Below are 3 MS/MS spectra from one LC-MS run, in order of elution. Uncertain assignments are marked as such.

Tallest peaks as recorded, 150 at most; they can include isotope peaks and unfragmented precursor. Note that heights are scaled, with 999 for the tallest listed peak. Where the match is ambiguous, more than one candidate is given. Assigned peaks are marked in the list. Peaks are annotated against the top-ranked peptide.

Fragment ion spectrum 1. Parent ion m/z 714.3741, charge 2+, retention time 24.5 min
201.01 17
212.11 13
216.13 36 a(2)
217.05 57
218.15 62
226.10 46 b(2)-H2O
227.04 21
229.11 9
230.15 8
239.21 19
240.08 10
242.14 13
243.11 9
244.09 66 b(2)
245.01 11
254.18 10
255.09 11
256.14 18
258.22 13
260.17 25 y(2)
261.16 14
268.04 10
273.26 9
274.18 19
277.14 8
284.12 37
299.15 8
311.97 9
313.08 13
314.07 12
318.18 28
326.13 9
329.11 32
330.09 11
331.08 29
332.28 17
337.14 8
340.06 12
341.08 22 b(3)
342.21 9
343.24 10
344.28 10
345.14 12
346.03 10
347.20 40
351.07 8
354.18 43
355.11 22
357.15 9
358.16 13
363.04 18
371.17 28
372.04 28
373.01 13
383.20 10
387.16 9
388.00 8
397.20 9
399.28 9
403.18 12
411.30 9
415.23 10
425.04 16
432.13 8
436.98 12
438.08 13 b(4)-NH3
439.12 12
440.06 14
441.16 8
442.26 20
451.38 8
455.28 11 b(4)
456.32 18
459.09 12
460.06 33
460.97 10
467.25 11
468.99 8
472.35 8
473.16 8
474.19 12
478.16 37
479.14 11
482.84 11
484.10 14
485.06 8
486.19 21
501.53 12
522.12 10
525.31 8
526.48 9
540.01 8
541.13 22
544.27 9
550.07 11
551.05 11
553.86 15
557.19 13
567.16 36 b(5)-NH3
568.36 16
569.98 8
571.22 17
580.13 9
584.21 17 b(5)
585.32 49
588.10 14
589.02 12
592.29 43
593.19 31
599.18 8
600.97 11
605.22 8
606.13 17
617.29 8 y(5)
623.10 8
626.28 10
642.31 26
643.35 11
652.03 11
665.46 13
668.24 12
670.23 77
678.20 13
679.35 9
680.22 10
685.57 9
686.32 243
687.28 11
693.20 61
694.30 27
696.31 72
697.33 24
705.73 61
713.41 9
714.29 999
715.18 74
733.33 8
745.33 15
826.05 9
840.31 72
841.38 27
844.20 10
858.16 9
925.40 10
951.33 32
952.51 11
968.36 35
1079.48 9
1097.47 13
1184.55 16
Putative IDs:
1. QDPNEVKEEVIK	0.45

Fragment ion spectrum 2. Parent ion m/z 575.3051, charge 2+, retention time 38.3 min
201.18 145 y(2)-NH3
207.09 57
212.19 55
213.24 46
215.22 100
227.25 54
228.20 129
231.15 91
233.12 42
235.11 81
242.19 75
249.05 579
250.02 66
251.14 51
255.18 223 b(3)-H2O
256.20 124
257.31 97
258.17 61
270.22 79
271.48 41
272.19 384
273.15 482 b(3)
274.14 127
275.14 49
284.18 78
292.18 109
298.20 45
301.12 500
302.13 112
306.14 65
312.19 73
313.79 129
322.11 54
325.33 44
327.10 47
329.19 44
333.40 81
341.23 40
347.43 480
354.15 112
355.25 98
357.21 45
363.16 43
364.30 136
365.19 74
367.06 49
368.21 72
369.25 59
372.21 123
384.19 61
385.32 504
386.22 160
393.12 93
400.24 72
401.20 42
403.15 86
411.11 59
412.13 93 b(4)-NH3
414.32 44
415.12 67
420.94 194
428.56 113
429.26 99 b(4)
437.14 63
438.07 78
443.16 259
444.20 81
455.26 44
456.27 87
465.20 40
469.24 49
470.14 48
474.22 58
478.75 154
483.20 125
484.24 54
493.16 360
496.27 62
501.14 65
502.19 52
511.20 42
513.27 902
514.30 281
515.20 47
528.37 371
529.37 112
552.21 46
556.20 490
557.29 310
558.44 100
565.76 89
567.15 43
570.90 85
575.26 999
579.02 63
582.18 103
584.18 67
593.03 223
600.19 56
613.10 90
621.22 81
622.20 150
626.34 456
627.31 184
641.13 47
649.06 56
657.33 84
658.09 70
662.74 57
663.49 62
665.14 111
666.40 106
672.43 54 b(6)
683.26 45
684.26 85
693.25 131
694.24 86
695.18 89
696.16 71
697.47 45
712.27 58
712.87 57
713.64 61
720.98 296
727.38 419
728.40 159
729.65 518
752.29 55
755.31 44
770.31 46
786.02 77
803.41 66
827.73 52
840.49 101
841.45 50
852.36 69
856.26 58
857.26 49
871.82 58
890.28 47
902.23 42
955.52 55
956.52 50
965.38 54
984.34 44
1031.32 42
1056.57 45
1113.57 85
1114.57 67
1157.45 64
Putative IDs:
1. GTNRQDIFAK	0.40

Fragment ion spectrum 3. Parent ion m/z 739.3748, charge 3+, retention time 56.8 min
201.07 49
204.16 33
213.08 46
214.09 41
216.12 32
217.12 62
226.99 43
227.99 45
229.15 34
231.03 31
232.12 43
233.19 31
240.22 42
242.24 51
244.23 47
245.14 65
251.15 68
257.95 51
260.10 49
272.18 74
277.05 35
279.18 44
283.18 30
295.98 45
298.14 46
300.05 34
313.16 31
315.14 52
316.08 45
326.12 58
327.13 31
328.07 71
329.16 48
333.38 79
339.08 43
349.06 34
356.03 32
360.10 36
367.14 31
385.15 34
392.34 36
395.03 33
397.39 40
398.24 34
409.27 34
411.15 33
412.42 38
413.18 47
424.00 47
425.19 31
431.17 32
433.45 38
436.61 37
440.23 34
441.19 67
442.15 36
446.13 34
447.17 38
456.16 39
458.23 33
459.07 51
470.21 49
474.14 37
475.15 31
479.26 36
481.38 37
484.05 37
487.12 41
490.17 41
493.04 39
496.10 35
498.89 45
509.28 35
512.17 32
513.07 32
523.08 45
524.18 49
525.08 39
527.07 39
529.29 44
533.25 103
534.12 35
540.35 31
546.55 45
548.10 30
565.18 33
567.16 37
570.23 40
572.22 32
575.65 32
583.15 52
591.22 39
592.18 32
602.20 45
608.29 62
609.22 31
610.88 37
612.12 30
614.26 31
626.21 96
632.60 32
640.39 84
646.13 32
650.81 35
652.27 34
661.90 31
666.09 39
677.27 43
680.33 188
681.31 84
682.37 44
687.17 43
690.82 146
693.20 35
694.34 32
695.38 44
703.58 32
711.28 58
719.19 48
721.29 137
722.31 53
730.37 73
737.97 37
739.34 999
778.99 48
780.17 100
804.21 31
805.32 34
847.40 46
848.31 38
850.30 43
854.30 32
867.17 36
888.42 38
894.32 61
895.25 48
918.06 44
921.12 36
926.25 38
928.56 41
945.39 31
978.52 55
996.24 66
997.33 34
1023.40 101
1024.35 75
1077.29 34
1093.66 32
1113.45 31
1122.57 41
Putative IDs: no peptide assigned

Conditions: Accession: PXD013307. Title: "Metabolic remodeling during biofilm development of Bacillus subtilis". The material is from Bacillus subtilis subsp. subtilis NCIB 3610 = ATCC 6051 = DSM 10. Protein digestion was performed with trypsin. Dissociation method: HCD. Fragment m/z values are accurate only to about 0.5.